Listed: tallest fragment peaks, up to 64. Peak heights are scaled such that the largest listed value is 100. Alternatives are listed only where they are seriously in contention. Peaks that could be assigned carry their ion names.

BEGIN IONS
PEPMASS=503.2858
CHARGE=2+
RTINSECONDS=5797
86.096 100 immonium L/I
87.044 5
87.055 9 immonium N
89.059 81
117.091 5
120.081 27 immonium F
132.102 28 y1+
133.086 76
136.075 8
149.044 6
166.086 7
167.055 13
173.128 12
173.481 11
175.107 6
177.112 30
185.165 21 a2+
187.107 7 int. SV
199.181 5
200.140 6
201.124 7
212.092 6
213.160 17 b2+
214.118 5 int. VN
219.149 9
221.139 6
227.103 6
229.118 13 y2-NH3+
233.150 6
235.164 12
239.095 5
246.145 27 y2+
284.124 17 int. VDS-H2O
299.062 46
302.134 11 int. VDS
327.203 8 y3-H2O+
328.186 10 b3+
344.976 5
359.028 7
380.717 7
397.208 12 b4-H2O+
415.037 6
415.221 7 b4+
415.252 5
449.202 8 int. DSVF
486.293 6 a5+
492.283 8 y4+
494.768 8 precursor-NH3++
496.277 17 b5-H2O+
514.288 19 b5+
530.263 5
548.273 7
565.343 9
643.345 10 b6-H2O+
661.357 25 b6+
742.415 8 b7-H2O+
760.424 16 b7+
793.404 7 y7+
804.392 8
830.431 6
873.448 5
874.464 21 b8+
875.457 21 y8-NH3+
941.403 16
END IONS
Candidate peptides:
1. IVDSVFVNL - 0.99
Calculated monoisotopic mass: 1004.5542 Da | Error: +2.8 ppm | Bonds covered: 7 of 8 | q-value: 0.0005 | Species: Homo sapiens | Measured neutral mass: 1004.557 Da | Stretches of unproven order: I1-V2

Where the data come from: Sample origin: Homo sapiens. Recorded for this sample: run type: fraction series; strain: SK-N-MC expressing HLA-A*02:01; material: cells; health: Ewing sarcoma; treatment: untreated; extract: HLA class I peptides (bb7.2 immunoprecipitation); fraction: 2. The peptides went into the measurement without being digested by a protease. MS/MS acquired on Orbitrap Fusion.